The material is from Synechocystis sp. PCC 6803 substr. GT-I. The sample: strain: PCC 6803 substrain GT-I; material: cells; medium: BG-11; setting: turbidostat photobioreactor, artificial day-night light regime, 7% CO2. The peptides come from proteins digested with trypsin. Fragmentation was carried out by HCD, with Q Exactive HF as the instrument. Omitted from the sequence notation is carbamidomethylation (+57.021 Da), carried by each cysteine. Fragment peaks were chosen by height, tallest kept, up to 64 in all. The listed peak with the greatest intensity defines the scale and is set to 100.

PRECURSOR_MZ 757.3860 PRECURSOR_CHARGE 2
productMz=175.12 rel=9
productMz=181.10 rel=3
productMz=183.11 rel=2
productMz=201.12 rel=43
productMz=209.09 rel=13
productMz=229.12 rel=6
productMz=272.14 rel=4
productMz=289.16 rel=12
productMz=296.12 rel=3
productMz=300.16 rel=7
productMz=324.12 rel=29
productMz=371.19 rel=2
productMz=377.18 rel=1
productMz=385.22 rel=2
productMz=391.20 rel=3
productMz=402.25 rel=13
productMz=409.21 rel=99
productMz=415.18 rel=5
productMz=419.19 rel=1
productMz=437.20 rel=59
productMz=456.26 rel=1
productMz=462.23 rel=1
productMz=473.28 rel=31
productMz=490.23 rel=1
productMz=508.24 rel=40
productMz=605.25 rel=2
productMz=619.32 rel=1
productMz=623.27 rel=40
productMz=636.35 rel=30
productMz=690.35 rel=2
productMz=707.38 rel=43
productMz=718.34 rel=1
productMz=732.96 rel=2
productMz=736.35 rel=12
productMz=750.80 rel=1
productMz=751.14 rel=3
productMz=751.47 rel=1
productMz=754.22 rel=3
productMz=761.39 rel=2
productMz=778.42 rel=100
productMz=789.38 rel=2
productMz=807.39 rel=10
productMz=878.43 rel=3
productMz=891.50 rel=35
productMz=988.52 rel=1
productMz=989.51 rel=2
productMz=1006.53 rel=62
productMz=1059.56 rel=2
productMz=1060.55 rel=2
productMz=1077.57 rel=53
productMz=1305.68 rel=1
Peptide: (-17.03)-QPDIADIAAYALNR
Estimated confidence: confident, 99%
Other candidates: none
Elemental formula: C67H104N18O22 | Calculated mass: 1512.7573 Da | Intensity explained: 98% | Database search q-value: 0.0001 | Source protein: Slr1970 protein (slr1970, P74113) | Protein positions: 88-101 | Measured neutral mass: 1512.757 Da | Residues whose order the peaks leave open: Q1-P2
Peak annotations: y1 at 175.12, y2 at 289.16, y3 at 402.25, y4 at 473.28, y5 at 636.35, y6 at 707.38, y7 at 778.42, y8 at 891.50, y9 at 1006.53, y10 at 1077.57, y12 at 1305.68, b2 at 209.09, b3 at 324.12, b4 at 437.20, b5 at 508.24, b6 at 623.27, b7 at 736.35, b8 at 807.39, b9 at 878.43, y2-NH3 at 272.14, y3-NH3 at 385.22, y4-NH3 at 456.26, y5-NH3 at 619.32, y6-NH3 at 690.35, y7-NH3 at 761.39, y9-H2O at 988.52, y9-NH3 at 989.51, y10-H2O at 1059.56, y10-NH3 at 1060.55, b4-H2O at 419.19, b5-H2O at 490.23, b7-H2O at 718.34, b8-H2O at 789.38, a2 at 181.10, a3 at 296.12, a4 at 409.21, internal DI-CO at 201.12, internal DI at 229.12, internal DIA at 300.16, internal ADIA at 371.19, internal AAYA at 377.18, internal DIAD at 415.18, internal YALN at 462.23